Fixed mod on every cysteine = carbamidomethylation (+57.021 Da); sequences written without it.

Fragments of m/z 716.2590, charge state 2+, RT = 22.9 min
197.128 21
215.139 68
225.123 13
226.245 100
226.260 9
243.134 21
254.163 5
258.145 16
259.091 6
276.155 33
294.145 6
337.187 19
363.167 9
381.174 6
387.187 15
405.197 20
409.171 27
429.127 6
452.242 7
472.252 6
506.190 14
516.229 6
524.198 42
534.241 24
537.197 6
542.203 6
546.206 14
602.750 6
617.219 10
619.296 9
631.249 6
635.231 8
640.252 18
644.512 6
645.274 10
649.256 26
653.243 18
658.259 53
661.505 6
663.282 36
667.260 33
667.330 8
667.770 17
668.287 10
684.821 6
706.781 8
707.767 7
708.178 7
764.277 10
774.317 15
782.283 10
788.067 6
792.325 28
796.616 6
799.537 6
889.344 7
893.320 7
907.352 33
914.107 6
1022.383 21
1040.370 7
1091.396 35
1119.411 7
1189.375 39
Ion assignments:
a2	215.139
y9	1189.375
y5	663.282
y9-H3PO4	1091.396
y2	276.155
parent-H3PO4++	667.260
y7	907.352
y6	792.325
y4	534.241
y8	1022.383
b2	243.134
y3	405.197
y2-H2O	258.145
y6-H2O	774.317
y3-H2O	387.187
y9-H3PO4++	546.206
b2-H2O	225.123
y5-H2O	645.274
y7-H2O	889.344
y10-H3PO4++	602.750
EE internal	259.091
b5-H3PO4	542.203
y4-H2O	516.229
Call: EIS(+79.97)DDEEEEEK 0.99
Formula: C53H83N12O32P
Explained intensity: 47%
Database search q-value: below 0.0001
Measured neutral mass: 1430.503 Da
Stretches of unproven order: E1-I2, E10-K11

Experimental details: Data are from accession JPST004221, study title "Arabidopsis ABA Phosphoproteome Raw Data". The sample was sourced from Arabidopsis thaliana. Recorded for this sample: strain: Col-0; genotype: wild type; material: shoot; treatment: abscisic acid (ABA); dose: 50 µM; time: 90 min; extract: phosphopeptide enrichment (HAMMOC). Protease for the digest: trypsin. MS instrument: Q Exactive | fragmentation: HCD.